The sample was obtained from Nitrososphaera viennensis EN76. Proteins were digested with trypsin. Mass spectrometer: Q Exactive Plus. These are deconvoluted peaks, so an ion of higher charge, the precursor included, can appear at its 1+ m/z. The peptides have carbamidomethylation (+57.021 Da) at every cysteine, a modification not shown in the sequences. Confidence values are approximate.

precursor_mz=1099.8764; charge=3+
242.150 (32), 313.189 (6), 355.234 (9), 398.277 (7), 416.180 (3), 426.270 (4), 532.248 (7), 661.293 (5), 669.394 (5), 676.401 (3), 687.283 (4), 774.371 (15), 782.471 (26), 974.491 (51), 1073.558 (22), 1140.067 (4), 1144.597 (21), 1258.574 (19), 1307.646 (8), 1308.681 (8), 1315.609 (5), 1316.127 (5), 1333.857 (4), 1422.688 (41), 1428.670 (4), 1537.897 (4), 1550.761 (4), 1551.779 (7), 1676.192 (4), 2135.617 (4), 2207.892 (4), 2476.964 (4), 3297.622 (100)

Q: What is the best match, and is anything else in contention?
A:
  AGILADKIGESDEEATFKDYAVSLLEENNR - 99%

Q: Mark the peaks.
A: 3297.622 (p) | 974.491 (y8) | 1422.688 (y12) | 242.150 (b3) | 782.471 (b8) | 1073.558 (y9) | 1144.597 (y10) | 1258.574 (y22++) | 774.371 (y6) | 355.234 (b4) | 1307.646 (y11) | 398.277 (a5) | 532.248 (y4) | 661.293 (y5) | 669.394 (b7) | 1550.761 (y13) | 426.270 (b5) | 1428.670 (b14)

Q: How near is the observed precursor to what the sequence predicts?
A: Calculated m/z 1099.8756 implies an error of +0.8 ppm.